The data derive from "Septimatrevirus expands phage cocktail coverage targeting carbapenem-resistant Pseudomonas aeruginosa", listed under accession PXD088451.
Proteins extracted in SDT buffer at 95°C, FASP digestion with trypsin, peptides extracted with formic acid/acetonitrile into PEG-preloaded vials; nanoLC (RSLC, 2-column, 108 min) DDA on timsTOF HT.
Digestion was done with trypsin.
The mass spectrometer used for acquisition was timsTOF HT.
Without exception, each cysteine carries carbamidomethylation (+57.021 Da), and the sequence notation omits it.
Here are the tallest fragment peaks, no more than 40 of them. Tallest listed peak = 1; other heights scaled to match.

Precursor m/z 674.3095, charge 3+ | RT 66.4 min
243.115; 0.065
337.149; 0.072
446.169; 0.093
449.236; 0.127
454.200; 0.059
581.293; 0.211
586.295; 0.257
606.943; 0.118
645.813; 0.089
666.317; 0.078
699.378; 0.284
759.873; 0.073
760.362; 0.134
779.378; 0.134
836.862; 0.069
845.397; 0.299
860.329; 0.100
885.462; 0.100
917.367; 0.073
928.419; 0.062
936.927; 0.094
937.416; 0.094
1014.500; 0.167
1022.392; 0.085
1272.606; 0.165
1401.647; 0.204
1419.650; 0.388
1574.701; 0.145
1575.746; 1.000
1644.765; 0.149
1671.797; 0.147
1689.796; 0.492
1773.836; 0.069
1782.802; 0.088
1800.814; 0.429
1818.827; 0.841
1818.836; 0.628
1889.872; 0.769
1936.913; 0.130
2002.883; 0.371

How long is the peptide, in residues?
It has 18 residues.

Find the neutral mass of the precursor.
The expression (m/z − 1.00728) × 3 evaluates to 2019.907 Da.

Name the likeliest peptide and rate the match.
MAENGVEEFEWLHSSAGK
Confidence in the match: secure, 99%
Not ruled out: none close

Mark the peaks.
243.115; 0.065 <n/a>
337.149; 0.072 <n/a>
446.169; 0.093 <b4>
449.236; 0.127 <y5>
454.200; 0.059 <n/a>
581.293; 0.211 <y10^2>
586.295; 0.257 <y6>
606.943; 0.118 <n/a>
645.813; 0.089 <y11^2>
666.317; 0.078 <n/a>
699.378; 0.284 <y7>
759.873; 0.073 <y13^2>
760.362; 0.134 <n/a>
779.378; 0.134 <y14-H2O^2>
836.862; 0.069 <n/a>
845.397; 0.299 <y15^2>
860.329; 0.100 <b8>
885.462; 0.100 <y8>
917.367; 0.073 <n/a>
928.419; 0.062 <n/a>
936.927; 0.094 <y17-NH3^2>
937.416; 0.094 <n/a>
1014.500; 0.167 <y9>
1022.392; 0.085 <n/a>
1272.606; 0.165 <y11-H2O>
1401.647; 0.204 <y12-H2O>
1419.650; 0.388 <y12>
1574.701; 0.145 <n/a>
1575.746; 1.000 <y14>
1644.765; 0.149 <n/a>
1671.797; 0.147 <y15-H2O>
1689.796; 0.492 <y15>
1773.836; 0.069 <n/a>
1782.802; 0.088 <n/a>
1800.814; 0.429 <y16-H2O>
1818.827; 0.841 <y16>
1818.836; 0.628 <n/a>
1889.872; 0.769 <y17>
1936.913; 0.130 <n/a>
2002.883; 0.371 <n/a>

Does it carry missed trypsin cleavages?
Missed sites: 0.

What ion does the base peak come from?
Ion y14 is the peak at m/z 1575.746: the last 14 residues (GVEEFEWLHSSAGK), charge 1+.

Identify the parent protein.
Minor capsid protein (A0A6M4B9U3, Pseudomonas phage), residues 215 to 232.

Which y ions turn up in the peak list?
y5, y6, y7, y8, y9, y10, y11, y12, y13, y14, y15, y16 and y17.